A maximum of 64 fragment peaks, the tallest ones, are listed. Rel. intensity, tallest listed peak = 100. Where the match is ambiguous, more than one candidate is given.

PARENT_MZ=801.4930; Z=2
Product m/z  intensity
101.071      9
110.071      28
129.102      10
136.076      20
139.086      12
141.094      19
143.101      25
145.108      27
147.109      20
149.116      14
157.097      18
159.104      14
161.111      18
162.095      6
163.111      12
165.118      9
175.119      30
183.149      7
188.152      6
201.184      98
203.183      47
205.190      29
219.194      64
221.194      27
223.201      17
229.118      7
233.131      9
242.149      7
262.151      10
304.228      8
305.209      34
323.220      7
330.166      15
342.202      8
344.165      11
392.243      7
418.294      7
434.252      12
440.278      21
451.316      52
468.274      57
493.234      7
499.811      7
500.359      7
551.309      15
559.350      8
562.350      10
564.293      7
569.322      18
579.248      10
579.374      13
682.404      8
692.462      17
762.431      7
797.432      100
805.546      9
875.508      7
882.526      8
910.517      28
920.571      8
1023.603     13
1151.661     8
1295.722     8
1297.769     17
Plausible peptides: {"[iTRAQ8plex]-YTLDILQK[iTRAQ8plex]": "secure, 99%"}
Modifications: an iTRAQ 8-plex tag on the N-terminus and an iTRAQ 8-plex tag on K8 | Monoisotopic mass: 1600.9650 Da | Precursor mass error: +4.0 ppm | Bond coverage: 7 of 7 | Source protein: CRAL-TRIO domain-containing protein (PTTT1_LOCUS50672, A0A8J9SWZ4) | Protein positions: 130-137
Ion assignments: 797.432 b4, 468.274 b1, 451.316 y1, 910.517 b5, 440.278 a1, 136.076 immonium Y, 569.322 b2, 692.462 y3, 551.309 b2-H2O, 330.166 internal TLD, 579.374 y2, 1023.603 b6, 562.350 y2-NH3, 805.546 y4, 101.071 immonium Q, 682.404 b3, 882.526 a5, 342.202 internal LDI, 1151.661 b7, 920.571 y5

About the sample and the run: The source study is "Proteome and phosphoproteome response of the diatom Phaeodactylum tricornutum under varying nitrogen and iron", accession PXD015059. Sample from Phaeodactylum tricornutum. Recorded for this sample: material: cells. Protease for the digest: trypsin. Spectra from LTQ Orbitrap Velos.